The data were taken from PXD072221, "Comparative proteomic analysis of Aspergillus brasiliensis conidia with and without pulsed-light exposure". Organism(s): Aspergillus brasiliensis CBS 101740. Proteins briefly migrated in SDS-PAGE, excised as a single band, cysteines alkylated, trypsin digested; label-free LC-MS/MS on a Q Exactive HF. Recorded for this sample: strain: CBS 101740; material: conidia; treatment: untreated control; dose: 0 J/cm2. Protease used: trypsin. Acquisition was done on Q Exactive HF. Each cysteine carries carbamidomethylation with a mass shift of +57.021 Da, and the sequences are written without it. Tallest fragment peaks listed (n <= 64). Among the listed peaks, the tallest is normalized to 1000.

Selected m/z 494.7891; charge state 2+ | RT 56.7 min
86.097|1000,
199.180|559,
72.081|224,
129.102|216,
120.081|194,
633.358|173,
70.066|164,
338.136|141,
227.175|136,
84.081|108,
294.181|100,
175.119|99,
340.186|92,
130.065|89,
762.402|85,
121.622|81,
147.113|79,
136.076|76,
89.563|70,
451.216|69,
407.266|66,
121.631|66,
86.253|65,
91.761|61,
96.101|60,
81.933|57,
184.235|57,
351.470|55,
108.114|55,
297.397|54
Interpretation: LIEPELFK (very high)
Modified residues: none
Formula: C48H77N9O13
Monoisotopic mass: 987.5641 Da
Mass error: -0.4 ppm
Measured neutral mass: 987.564 Da
Order not shown by the fragments: P4-E5
Matched peaks: 70.066: imm(P), 84.081: imm(K-NH3), 86.097: imm(L/I), 120.081: imm(F), 129.102: y1-H2O, 147.113: y1, 199.180: a2, 227.175: b2, 294.181: y2, 340.186: IEP internal, 407.266: y3, 633.358: y5, 762.402: y6